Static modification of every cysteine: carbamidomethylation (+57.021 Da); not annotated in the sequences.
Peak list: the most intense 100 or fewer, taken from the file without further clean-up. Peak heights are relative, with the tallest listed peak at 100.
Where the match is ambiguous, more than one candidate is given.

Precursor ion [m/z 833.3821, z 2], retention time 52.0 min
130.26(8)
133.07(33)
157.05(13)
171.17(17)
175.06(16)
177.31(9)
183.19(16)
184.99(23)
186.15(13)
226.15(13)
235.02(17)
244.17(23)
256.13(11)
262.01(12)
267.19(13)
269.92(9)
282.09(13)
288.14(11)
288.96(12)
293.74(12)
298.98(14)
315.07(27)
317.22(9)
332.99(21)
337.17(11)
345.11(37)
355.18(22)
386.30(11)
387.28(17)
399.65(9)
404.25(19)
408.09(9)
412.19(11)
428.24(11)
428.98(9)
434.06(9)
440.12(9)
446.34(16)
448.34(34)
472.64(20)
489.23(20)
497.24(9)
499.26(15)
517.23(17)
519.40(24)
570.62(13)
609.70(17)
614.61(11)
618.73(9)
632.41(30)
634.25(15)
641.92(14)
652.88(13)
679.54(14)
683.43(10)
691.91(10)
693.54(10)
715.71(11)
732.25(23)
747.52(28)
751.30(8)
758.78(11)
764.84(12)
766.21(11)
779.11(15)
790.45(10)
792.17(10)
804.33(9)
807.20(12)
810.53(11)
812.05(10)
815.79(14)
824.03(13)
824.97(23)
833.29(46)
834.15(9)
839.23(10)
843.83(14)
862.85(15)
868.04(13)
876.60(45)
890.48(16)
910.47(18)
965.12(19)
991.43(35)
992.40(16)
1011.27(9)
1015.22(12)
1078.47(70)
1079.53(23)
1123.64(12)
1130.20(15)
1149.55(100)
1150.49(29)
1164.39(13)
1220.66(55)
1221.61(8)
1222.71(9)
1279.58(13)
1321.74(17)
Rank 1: LACTAASDEDLACLR
Match probability: 99%
Calculated mass: 1664.7498 Da | Intensity explained: 41% | Bond coverage: 13 of 14 | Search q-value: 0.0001 | Observed mass: 1664.750 Da
Peak annotations: 175.06 is y1, 288.14 is y2, 448.34 is y3, 519.40 is y4, 632.41 is y5, 747.52 is y6, 876.60 is y7, 991.43 is y8, 1078.47 is y9, 1149.55 is y10, 1220.66 is y11, 1321.74 is y12, 184.99 is b2, 345.11 is b3, 446.34 is b4, 517.23 is b5, 790.45 is b8, 428.24 is b4-H2O, 499.26 is b5-H2O, 317.22 is a3, 489.23 is a5, 157.05 is a2 or y1-H2O, 992.40 is y8 isotope, 1079.53 is y9 isotope, 1150.49 is y10 isotope, 1221.61 is y11 isotope

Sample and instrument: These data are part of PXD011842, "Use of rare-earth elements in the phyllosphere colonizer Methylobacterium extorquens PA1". The sample was obtained from Methylorubrum extorquens PA1. Recorded for this sample: strain: PA1; material: bacterial cells; setting: in planta (Arabidopsis thaliana phyllosphere). Enzymatic digestion was performed using trypsin. Data were collected with HCD fragmentation on Orbitrap Fusion. Fragments were measured at unit resolution, so match them within 0.5 m/z.